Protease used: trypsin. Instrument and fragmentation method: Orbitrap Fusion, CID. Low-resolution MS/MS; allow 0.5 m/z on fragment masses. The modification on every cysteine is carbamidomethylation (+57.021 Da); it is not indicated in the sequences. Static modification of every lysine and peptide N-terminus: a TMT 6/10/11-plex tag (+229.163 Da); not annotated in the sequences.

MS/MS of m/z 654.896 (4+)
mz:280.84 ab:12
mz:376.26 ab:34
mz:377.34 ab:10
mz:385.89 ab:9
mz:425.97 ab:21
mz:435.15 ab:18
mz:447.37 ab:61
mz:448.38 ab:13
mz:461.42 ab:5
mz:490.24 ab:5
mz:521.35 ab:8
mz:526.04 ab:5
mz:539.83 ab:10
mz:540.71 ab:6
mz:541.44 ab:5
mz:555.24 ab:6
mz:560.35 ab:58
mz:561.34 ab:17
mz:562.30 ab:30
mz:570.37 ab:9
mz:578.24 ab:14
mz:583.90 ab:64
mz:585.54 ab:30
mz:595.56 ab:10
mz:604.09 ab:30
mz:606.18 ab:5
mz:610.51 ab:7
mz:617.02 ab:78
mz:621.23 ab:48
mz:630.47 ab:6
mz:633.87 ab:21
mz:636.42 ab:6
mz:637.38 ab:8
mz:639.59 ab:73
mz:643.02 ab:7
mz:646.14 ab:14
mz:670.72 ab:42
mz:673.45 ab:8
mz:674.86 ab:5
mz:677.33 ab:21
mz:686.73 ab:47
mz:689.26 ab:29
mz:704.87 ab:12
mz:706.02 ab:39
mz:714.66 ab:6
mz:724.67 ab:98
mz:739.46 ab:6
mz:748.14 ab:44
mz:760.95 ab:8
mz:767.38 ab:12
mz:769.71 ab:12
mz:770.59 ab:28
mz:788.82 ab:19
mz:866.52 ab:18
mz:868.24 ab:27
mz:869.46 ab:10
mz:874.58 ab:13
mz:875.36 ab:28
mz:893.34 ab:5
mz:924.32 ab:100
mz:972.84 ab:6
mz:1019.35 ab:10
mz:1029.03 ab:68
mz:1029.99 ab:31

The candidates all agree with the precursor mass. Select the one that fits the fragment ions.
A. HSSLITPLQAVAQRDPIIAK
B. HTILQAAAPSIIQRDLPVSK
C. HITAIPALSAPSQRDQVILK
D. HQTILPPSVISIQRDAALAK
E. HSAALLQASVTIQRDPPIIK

A, namely HSSLITPLQAVAQRDPIIAK.

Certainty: firm, 99%
Peaks accounted for: 376.26 = y(1), 447.37 = y(2), 560.35 = y(3), 280.84 = y(3)(2+), 673.45 = y(4), 770.59 = y(5), 385.89 = y(5)(2+), 521.35 = y(7)(2+), 585.54 = y(8)(2+), 670.72 = y(10)(2+), 706.02 = y(11)(2+), 875.36 = y(14)(2+), 583.90 = y(14)(3+), 541.44 = b(3), 767.38 = b(5), 539.83 = b(8)(2+), 604.09 = b(9)(2+), 639.59 = b(10)(2+), 689.26 = b(11)(2+), 724.67 = b(12)(2+), 788.82 = b(13)(2+), 924.32 = b(15)(2+), 1029.03 = b(17)(2+), 686.73 = b(17)(3+), 748.14 = b(19)(3+), 636.42 = b(4)-18, 630.47 = b(10)-18(2+), 739.46 = a(5), 377.34 = y(1) 13C, 448.38 = y(2) 13C, 561.34 = y(3) 13C